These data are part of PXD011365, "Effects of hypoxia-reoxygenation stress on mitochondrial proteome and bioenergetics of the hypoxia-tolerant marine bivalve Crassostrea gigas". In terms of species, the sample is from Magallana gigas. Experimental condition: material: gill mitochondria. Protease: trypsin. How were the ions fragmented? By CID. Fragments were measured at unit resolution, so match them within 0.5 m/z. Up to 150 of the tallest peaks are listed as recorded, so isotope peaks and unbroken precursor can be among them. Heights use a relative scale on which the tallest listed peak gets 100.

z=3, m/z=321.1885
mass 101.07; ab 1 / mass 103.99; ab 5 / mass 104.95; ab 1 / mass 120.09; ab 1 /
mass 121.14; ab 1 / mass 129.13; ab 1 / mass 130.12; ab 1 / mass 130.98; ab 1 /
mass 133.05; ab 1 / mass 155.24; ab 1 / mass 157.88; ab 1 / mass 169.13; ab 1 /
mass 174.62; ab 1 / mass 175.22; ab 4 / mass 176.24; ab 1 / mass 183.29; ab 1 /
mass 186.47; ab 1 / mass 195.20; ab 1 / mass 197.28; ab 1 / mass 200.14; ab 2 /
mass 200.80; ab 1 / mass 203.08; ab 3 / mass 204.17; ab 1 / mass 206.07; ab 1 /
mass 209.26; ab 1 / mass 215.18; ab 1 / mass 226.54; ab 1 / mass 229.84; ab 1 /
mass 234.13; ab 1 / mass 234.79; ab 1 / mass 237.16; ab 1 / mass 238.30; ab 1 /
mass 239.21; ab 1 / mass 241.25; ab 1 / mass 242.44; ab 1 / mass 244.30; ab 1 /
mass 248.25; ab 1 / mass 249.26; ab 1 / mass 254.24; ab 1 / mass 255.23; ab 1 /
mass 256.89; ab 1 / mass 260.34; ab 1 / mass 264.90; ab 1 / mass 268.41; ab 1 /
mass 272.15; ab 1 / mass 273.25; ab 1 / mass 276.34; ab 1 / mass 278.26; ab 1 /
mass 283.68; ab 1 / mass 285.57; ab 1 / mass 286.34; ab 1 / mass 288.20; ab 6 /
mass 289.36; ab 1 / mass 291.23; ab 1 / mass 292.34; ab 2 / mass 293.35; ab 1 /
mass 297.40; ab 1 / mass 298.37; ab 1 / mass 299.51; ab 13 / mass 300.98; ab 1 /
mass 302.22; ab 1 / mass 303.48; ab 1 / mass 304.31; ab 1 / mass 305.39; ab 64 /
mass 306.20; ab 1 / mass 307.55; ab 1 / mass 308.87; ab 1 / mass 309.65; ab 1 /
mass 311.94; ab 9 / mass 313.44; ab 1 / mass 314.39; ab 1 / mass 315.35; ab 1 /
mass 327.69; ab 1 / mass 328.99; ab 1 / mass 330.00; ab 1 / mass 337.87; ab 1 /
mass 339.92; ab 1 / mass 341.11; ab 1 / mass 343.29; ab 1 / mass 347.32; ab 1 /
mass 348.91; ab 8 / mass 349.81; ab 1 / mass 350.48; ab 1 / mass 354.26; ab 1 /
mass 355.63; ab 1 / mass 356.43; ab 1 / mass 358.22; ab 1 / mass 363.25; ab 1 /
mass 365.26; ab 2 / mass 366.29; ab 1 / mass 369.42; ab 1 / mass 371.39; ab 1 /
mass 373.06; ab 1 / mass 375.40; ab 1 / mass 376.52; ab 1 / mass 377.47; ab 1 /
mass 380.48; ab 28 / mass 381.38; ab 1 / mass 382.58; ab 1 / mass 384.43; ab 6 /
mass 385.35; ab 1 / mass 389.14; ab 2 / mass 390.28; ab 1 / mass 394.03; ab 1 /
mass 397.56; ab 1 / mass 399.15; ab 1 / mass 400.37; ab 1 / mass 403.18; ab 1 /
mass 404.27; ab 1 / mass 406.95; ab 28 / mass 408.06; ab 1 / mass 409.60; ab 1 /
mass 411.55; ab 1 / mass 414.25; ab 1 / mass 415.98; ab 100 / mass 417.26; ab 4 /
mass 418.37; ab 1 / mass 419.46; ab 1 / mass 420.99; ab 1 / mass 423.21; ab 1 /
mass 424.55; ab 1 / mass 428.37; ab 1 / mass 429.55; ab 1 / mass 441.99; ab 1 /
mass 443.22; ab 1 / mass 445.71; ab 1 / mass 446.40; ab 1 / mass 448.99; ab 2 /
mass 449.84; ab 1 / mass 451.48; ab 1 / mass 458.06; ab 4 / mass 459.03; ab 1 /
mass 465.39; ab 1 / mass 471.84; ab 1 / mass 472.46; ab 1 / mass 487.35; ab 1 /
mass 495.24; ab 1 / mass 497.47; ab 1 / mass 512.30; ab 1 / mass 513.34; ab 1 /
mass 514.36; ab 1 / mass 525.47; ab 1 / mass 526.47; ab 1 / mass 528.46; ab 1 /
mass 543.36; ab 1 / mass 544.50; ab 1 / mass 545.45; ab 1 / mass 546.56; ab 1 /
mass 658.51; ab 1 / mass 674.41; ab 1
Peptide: MATLKEIR, almost certain, 99%
Mods: none | Molecular formula: C41H76N12O12S | Mass error: +1.1 ppm | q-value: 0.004 | Measured neutral mass: 960.544 Da | Termini: one end was not made by the enzyme | Order taken from the database: T3-E6
Ion assignments: y1+ = 175.22, b2+ = 203.08, y2+ = 288.20, y6++ = 380.48, y7-H2O++ = 406.95, y7++ = 415.98